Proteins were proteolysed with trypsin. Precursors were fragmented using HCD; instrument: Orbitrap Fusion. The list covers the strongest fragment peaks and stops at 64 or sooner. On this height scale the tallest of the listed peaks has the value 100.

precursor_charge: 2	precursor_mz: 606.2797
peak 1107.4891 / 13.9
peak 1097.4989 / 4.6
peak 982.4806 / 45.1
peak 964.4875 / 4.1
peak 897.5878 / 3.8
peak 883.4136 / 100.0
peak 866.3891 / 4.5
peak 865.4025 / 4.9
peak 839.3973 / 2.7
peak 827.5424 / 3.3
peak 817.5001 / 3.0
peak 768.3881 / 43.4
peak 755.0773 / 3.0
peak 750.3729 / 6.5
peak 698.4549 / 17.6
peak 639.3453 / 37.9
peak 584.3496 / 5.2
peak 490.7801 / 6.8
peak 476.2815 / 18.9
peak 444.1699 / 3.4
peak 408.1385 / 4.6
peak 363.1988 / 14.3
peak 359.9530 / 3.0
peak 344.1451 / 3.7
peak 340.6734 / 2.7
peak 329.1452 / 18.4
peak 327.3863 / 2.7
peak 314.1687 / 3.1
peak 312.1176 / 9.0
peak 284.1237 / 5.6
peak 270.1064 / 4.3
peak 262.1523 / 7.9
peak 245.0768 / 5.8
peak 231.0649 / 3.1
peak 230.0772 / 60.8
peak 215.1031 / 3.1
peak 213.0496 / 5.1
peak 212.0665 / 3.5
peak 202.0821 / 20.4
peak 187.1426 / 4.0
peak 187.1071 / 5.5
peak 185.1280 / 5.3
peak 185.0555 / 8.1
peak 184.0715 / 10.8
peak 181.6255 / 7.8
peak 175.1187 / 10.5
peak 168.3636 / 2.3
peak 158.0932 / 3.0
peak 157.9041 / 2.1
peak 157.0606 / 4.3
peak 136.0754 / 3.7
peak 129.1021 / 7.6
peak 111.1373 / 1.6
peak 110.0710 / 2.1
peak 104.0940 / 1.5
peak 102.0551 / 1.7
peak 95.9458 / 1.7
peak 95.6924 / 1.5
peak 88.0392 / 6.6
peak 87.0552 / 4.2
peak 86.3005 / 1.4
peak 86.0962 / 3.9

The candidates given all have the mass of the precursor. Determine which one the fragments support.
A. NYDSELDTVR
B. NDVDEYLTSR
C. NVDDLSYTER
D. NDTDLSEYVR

B, namely NDVDEYLTSR.

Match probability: 99%
Peaks accounted for:
mz,ion
86.0962,immonium L/I
87.0552,a1
88.0392,immonium D
102.0551,immonium E
136.0754,immonium Y
158.0932,y1-NH3
175.1187,y1
187.1071,internal-DV-CO
202.0821,a2
212.0665,b2-H2O
213.0496,b2-NH3
215.1031,internal-DV
230.0772,b2
245.0768,internal-DE
262.1523,y2
312.1176,b3-NH3
329.1452,b3
344.1451,internal-VDE
363.1988,y3
408.1385,internal-DEY
444.1699,b4
476.2815,y4
639.3453,y5
750.3729,y6-H2O
768.3881,y6
865.4025,y7-H2O
866.3891,y7-NH3
883.4136,y7
982.4806,y8